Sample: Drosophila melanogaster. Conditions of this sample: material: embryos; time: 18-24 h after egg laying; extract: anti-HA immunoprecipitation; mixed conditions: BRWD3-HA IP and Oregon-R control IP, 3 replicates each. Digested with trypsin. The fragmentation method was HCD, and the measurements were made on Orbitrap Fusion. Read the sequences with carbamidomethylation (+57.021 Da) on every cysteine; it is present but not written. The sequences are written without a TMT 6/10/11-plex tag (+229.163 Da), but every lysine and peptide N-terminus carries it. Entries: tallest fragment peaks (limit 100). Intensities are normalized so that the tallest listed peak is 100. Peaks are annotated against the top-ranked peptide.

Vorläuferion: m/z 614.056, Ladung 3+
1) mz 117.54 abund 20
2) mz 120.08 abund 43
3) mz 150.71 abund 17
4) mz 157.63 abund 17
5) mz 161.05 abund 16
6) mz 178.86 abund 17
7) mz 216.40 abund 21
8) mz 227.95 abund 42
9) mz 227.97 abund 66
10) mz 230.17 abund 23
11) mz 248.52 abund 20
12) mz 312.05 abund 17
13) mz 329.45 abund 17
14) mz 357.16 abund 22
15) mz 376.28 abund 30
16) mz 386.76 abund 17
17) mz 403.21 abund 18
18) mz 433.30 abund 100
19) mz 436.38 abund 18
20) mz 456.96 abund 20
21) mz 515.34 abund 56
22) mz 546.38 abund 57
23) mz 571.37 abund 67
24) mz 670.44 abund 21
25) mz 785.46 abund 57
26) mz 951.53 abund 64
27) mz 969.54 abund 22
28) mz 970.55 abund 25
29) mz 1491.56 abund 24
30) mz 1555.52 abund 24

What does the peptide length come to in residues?
A total of 13 residues.

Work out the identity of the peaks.
y1+ +K = 376.28, y2+ +G = 433.30, y3+ +L = 546.38, b3+ +VLE = 571.37, b4+ +V = 670.44, b5+ +D = 785.46, b7+ +PS = 969.54, b7-H2O+ = 951.53, cleaved tag = 230.17, b7+ iso1 = 970.55

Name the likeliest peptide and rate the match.
VLEVDPSVLILGK - 99%

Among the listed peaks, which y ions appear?
y1, y2 and y3.